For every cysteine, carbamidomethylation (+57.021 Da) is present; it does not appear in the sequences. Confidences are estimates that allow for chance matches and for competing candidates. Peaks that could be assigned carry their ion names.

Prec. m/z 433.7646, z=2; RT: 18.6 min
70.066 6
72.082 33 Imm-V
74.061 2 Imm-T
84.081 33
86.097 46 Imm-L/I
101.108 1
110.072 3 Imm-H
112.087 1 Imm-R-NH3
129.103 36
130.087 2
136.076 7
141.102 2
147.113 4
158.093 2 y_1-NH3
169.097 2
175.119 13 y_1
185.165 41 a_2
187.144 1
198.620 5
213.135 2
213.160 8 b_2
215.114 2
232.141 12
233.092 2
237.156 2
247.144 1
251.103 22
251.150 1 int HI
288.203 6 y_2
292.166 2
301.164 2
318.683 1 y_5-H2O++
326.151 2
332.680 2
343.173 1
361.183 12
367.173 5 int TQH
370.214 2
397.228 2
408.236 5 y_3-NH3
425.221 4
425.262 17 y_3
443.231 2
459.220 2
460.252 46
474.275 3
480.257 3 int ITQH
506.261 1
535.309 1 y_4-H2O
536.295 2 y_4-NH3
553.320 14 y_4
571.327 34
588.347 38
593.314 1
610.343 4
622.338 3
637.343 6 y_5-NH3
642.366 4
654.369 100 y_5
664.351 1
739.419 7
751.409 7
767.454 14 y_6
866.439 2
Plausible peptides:
* VITQHIR [99%]
Mods: none
Molecular formula: C38H67N13O10
Monoisotopic mass: 865.5134 Da
Precursor mass error: +1.5 ppm
Explained intensity: 50%
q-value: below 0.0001
Probably co-isolated: DYKVEGR, 2+, precursor 433.72. Ions: y_2 232.141, y_3 361.183, y_4 460.252, b_4 506.261, y_5 588.347, y_6 751.409

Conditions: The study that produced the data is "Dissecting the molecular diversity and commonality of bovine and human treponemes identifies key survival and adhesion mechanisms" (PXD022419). Recorded for this sample: organism: Treponema phagedenis; material: cell pellet. Digested with trypsin. What were the spectra measured on? Q Exactive.